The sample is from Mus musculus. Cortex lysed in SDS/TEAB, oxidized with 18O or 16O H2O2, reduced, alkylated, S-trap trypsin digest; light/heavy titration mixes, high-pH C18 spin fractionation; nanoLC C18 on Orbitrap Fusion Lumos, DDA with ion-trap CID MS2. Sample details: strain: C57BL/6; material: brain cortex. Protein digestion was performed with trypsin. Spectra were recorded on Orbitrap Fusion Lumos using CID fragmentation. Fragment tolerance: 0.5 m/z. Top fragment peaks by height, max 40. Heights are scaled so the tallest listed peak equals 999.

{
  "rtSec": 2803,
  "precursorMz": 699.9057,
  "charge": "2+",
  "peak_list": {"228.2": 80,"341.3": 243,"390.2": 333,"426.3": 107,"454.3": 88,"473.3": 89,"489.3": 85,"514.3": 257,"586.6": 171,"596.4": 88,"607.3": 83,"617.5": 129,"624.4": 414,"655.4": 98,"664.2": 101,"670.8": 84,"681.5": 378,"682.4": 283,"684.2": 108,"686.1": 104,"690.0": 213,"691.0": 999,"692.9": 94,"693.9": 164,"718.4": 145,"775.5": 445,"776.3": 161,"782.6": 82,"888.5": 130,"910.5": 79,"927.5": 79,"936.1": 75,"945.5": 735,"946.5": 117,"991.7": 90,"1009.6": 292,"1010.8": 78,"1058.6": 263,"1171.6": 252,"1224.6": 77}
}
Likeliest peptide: VQIIGLGTQVSQR (prob. 99%)
Mods: none; Molecular formula: C60H107N19O19; Theoretical neutral mass: 1397.7991 Da; Precursor mass error: -1.6 ppm; Matched intensity: 78%; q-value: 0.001; Source protein: Intermembrane lipid transfer protein VPS13C (Vps13c, Q8BX70); Location: 554-566; Species: Mus musculus; Residues whose order the peaks leave open: V1-Q2, S11-Q12
Explained peaks: y3 (390.2), y4 (489.3), y5 (617.5), y6 (718.4), y7 (775.5), y8 (888.5), y9 (945.5), y9(2+) (473.3), y10 (1058.6), y11 (1171.6), y11(2+) (586.6), b2 (228.2), b3 (341.3), b4 (454.3), b6 (624.4), b7 (681.5), b8 (782.6), b9 (910.5), b10 (1009.6), b12 (1224.6), y9-H2O (927.5), b6-NH3 (607.3), a4 (426.3), precursor-H2O(2+) (691.0), y7 iso1 (776.3), y9 iso1 (946.5), b10 iso1 (1010.8)